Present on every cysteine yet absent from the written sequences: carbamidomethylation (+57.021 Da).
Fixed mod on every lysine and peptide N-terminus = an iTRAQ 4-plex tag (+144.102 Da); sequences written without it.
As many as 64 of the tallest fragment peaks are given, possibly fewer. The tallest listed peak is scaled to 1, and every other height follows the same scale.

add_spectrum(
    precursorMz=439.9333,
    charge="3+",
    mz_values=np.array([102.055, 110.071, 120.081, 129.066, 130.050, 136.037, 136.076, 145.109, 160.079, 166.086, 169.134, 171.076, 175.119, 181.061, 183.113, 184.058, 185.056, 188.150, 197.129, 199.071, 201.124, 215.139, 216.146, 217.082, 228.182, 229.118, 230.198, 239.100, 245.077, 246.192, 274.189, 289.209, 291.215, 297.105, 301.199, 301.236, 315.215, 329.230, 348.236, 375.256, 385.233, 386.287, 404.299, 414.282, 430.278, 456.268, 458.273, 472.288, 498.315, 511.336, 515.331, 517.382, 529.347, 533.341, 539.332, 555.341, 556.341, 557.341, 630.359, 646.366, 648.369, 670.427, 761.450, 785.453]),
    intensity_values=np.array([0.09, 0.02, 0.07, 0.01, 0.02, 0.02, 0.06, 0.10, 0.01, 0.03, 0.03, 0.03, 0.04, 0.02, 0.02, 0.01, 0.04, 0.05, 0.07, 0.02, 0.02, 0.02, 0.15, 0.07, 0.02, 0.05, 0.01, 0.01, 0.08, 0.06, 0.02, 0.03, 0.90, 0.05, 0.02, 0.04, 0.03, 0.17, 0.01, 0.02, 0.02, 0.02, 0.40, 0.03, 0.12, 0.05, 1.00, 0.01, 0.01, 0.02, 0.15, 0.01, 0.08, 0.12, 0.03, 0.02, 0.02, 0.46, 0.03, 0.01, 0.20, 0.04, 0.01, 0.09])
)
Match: ALEVLDEIK
Confidence: almost certain
Modifications: only the fixed ones | Formula: C54[13C]6H104N12[15N]2O18 | Share of listed intensity explained: 81% | Bond coverage: 8 of 8 | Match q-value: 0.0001 | Source protein: T-complex protein 1 subunit zeta-2 (Cct6b, Q61390) | Protein positions: 130-138 | Observed mass: 1316.778 Da
Peaks accounted for:
- Imm-E, 102.055
- tag ion, 145.109
- a1, 188.150
- int EV-28, 201.124
- b1, 216.146
- int DE-28, 217.082
- int EV, 229.118
- int DE, 245.077
- y1-17, 274.189
- y1, 291.215
- a2, 301.236
- b2, 329.230
- y2-18, 386.287
- y2, 404.299
- a3, 430.278
- b3, 458.273
- y3-18, 515.331
- a4, 529.347
- y3, 533.341
- b4-18, 539.332
- b4, 557.341
- y4-18, 630.359
- y4, 648.369
- b5, 670.427
- y5, 761.450
- b6, 785.453

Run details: The material is from Mus musculus. Conditions of this sample: material: sperm; itraq mix: Cmtm4 knockout and wild type. Protease used: trypsin. Acquisition was done on Q Exactive.